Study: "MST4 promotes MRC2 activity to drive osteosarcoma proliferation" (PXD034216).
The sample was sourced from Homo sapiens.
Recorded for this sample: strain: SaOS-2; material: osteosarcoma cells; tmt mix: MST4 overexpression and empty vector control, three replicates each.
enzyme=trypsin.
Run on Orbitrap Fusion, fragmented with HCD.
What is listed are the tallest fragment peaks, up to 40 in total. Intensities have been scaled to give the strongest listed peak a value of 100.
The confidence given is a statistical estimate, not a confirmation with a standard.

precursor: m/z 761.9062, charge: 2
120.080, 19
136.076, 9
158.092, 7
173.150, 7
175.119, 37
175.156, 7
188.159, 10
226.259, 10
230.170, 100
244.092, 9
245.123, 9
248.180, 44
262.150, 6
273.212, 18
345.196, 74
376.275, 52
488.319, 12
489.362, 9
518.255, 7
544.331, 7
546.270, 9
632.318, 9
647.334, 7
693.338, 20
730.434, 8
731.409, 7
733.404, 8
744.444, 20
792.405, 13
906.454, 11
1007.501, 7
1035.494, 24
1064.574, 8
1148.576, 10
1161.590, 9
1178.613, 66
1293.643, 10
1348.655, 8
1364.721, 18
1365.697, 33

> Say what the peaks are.
175.119 -> y1 +R, 262.150 -> y2 +S, 488.319 -> y4 +II, 731.409 -> y6 +NE, 1064.574 -> y9 +SFV, 1178.613 -> y10 +N, 345.196 -> b1 +[TMT6plex]-N[Deamidated], 546.270 -> b3 +NS, 693.338 -> b4 +F, 792.405 -> b5 +V, 906.454 -> b6 +N, 1035.494 -> b7 +E, 1148.576 -> b8 +I, 158.092 -> y1-NH3, 245.123 -> y2-NH3, 1161.590 -> y10-NH3, 1007.501 -> a7, 244.092 -> internal NE, 120.080 -> Imm-F, 230.170 -> whole tag

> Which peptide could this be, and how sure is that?
1. [TMT6plex]-N[Deamidated]NSFVNEIISR (secure)

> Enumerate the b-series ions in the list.
b1, b3, b4, b5, b6, b7 and b8.

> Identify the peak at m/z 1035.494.
m/z 1035.494 is b7: the first 7 residues (NNSFVNE), charge 1+.

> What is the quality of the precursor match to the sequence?
Calculation gives m/z 761.9068, hence an error of -0.8 ppm.

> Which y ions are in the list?
y1, y2, y4, y6, y9 and y10.